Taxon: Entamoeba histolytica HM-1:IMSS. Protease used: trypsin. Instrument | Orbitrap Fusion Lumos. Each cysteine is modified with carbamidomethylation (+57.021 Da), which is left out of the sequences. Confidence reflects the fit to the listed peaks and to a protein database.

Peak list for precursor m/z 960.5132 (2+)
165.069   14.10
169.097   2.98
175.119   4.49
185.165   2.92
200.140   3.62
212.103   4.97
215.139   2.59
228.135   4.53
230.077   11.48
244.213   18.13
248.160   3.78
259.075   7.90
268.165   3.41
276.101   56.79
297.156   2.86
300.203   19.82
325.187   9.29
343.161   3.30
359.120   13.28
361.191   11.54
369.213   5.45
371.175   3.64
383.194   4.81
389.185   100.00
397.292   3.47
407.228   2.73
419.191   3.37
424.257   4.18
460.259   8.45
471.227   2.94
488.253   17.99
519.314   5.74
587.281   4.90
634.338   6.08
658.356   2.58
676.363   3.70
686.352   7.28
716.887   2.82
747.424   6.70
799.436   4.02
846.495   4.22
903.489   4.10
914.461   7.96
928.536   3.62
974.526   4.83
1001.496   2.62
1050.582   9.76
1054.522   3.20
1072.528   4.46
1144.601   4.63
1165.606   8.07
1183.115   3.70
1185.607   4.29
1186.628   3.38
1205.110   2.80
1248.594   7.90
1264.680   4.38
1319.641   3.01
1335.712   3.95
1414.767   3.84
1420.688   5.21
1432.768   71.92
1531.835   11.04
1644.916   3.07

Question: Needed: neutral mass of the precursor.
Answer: In daltons, 1919.012, from (m/z − 1.00728) × 2.

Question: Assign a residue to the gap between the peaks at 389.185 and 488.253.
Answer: The separation is 99.068, consistent with valine (V) at residue mass 99.068.

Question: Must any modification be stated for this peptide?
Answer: Yes, the peptide bears oxidation on M1.

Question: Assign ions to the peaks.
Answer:
mz,ion
248.160,y2
519.314,y5
634.338,y6
747.424,y7
846.495,y8
1050.582,y10
1165.606,y11
1264.680,y12
1335.712,y13
1432.768,y14
716.887,y14(2+)
1531.835,y15
1644.916,y16
276.101,b2
389.185,b3
488.253,b4
1414.767,y14-H2O
212.103,b2-CH4SO
259.075,b2-NH3
325.187,b3-CH4SO
371.175,b3-H2O
424.257,b4-CH4SO
471.227,b4-NH3
361.191,a3
460.259,a4
169.097,int(PA)
215.139,int(IT)
268.165,int(VPA)
343.161,int(AVDG)
383.194,int(PAVD)
419.191,int(VDGF)
587.281,int(PAVDGF)

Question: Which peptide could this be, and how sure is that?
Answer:
* M(ox)QIVPAVDGFVIDSAITK (prob. 99%)